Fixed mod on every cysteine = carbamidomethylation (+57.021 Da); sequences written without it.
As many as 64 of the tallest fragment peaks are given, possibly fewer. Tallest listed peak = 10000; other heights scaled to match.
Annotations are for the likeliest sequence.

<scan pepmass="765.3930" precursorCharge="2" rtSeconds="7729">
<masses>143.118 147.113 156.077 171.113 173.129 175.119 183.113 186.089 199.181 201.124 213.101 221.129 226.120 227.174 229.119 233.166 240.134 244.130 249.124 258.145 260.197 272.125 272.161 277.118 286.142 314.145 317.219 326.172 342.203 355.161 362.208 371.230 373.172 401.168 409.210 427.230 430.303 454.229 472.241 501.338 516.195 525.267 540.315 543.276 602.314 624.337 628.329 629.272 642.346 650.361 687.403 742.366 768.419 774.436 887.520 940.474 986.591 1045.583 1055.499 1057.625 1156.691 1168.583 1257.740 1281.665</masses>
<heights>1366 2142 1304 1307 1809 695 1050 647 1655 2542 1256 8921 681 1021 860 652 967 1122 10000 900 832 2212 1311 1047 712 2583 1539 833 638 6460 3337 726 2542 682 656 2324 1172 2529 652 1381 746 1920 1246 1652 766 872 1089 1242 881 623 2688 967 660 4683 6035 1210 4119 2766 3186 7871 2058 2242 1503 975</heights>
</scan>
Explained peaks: 156.077 = y1 +H; 213.101 = y2 +G; 314.145 = y3 +T; 427.230 = y4 +I; 540.315 = y5 +I; 768.419 = y7 +EV; 940.474 = y9 +GD; 1055.499 = y10 +D; 1168.583 = y11 +L; 1281.665 = y12 +L; 249.124 = b2 +TF; 362.208 = b3 +L; 221.129 = a2; 272.161 = int(ITG); 286.142 = int(LDG); 342.203 = int(LLD); 401.168 = int(LDGD)
Ranking:
1) TFLLDGDEVIITGH [99%]
Modified residues: none; Elemental formula: C69H108N16O23; Matched intensity: 34%; Backbone bonds with an ion: 10 of 13; Source protein: Fumarylacetoacetase (Fah, P25093); Protein positions: 382-395; Observed mass: 1528.771 Da; Cleavage: one end was not made by the enzyme

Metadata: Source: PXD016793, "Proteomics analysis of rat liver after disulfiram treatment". The sample was taken from Rattus norvegicus. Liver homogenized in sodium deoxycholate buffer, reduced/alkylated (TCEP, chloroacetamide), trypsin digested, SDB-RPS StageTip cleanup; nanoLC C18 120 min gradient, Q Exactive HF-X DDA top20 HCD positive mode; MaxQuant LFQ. Conditions of this sample: strain: Sprague-Dawley; material: liver; treatment: none (standard diet alone); dose: 0 mg/kg body weight; medium: standard diet; time: 12 weeks. Proteolysis was carried out with trypsin. The fragmentation method was HCD.